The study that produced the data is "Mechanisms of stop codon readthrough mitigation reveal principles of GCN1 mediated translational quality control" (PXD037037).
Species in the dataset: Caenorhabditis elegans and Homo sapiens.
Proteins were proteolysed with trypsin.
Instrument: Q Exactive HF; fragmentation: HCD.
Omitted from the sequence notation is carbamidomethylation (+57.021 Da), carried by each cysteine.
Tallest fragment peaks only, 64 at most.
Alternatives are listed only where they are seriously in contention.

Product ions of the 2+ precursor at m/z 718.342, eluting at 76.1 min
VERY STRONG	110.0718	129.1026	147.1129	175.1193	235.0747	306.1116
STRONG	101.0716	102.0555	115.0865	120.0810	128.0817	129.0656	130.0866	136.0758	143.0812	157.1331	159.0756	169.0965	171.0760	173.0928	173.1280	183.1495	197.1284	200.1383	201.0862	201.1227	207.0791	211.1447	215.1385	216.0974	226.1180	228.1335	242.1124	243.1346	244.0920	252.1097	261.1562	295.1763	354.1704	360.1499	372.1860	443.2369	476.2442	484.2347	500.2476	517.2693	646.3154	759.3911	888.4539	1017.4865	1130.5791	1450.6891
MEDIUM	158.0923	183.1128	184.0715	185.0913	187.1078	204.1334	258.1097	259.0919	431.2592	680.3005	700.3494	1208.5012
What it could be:
1. M(ox)SALEELEQQNK (prob. 99%)
Modified residues: oxidation on M1; Molecular formula: C58H98N16O24S; Explained intensity: 39%; Bond coverage: 8 of 11; From protein: Septin (unc-59, Q9U334); Protein positions: 368-379; Species: Caenorhabditis elegans; Neutral mass: 1434.669 Da; Residues the ladder does not order: M1-S2
What each peak is:
imm Q: 101.0716
imm E: 102.0555
y_1-H2O: 129.1026
y_1-NH3: 130.0866
y_1: 147.1129
b_2-CH4SO: 171.0760
a_2: 207.0791
b_2: 235.0747
b_3-CH4SO: 242.1124
y_2: 261.1562
b_3: 306.1116
y_3-NH3: 372.1860
y_4-NH3: 500.2476
y_4: 517.2693
y_5: 646.3154
y_6: 759.3911
y_8: 1017.4865
y_9: 1130.5791